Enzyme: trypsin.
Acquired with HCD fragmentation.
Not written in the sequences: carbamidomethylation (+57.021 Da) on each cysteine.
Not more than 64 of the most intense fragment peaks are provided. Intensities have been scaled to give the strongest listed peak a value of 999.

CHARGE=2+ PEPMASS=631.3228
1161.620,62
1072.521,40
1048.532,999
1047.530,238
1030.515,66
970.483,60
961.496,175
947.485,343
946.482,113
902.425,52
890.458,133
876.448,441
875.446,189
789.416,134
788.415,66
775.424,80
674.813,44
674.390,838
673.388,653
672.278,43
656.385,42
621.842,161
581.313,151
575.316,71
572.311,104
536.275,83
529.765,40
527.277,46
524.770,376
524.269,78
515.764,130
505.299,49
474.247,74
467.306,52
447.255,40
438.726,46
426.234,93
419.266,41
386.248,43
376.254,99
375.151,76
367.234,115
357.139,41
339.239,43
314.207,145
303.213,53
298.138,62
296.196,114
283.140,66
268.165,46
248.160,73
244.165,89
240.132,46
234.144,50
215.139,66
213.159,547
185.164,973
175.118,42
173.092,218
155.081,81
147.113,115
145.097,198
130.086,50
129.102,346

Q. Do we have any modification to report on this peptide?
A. No, none to report.

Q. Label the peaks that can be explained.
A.
129.102: y1-H2O
130.086: y1-NH3
145.097: a2
147.113: y1
155.081: b2-H2O
173.092: b2
234.144: y2
283.140: b3-H2O
447.255: y4
536.275: y10-H2O²⁺
575.316: y5
674.390: y6
775.424: y7
890.458: y8
961.496: y9
1072.521: y10-NH3

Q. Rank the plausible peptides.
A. ATQADTVQNVSK
Confidence: very strong, 99%

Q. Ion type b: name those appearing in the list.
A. b2.

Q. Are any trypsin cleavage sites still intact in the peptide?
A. None were missed.

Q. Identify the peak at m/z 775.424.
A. m/z 775.424 is due to y7, that is, the last 7 residues (TVQNVSK), charge 1+.